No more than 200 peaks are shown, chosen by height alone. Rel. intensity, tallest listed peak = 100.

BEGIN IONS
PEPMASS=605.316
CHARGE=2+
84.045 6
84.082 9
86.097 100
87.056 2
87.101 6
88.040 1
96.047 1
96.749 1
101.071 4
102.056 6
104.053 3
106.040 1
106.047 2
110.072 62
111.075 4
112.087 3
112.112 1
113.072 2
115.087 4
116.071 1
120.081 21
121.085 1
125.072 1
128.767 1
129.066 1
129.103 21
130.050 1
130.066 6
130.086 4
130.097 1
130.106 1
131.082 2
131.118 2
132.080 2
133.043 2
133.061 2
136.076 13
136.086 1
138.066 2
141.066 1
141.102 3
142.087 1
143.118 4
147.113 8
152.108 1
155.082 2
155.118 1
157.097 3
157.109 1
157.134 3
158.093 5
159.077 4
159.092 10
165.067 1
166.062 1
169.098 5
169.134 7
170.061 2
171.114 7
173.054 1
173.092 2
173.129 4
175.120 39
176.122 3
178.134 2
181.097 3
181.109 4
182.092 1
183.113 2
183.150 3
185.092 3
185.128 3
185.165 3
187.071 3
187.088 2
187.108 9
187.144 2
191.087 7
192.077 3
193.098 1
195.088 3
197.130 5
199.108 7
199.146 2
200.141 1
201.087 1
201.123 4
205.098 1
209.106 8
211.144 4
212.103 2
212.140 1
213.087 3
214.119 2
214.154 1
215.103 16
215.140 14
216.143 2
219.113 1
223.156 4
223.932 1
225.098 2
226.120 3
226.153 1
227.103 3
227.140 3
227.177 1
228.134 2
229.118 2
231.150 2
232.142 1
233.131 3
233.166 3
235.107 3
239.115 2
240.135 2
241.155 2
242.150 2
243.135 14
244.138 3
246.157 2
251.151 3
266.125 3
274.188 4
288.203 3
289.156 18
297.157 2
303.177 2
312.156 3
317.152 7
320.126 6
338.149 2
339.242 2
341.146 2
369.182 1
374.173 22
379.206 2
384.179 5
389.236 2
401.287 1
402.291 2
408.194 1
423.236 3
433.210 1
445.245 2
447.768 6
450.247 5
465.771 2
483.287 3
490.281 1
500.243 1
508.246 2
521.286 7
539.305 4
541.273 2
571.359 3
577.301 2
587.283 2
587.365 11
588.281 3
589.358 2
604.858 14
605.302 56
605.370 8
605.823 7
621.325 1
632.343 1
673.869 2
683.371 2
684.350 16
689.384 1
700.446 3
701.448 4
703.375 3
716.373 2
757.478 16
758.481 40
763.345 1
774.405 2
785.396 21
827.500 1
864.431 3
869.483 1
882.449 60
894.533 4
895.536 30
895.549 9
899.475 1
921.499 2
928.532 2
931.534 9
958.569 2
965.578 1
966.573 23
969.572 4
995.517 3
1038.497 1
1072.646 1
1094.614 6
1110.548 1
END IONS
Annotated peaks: 175.120 [y1], 303.177 [y2], 450.247 [y3], 521.286 [y4], 684.350 [y5], 785.396 [y6], 882.449 [y7], 215.103 [b2], 157.109 [y1-H2O], 158.093 [y1-NH3], 864.431 [y7-H2O], 187.108 [a2], 433.210 [internal-PTYA], 84.045 [Q-NH3 immonium], 86.097 [L/I immonium], 88.040 [D immonium], 101.071 [Q immonium], 112.087 [R-NH3 immonium], 120.081 [F immonium], 136.076 [Y immonium], 87.101 [L/I immonium isotope], 121.085 [F immonium isotope], 176.122 [y1 isotope]
Suggested sequence: VDLPTYAFQR, 0.99
Mods: none | Calculated monoisotopic mass: 1208.6190 Da | Explained intensity: 30% | Backbone bonds with an ion: 8 of 9 | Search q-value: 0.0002 | Precursor neutral mass: 1208.617 Da | Order not fixed by the main ion series: V1-D2

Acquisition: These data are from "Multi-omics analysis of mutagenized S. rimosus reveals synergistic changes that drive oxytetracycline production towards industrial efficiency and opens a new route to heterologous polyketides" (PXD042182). Sample species: Streptomyces rimosus subsp. rimosus. Experimental condition: material: cells. Digestion was done with trypsin. Tandem mass spectra were obtained on Q Exactive HF. Multiply charged fragments may be listed at their singly charged m/z, since the data were charge-deconvoluted.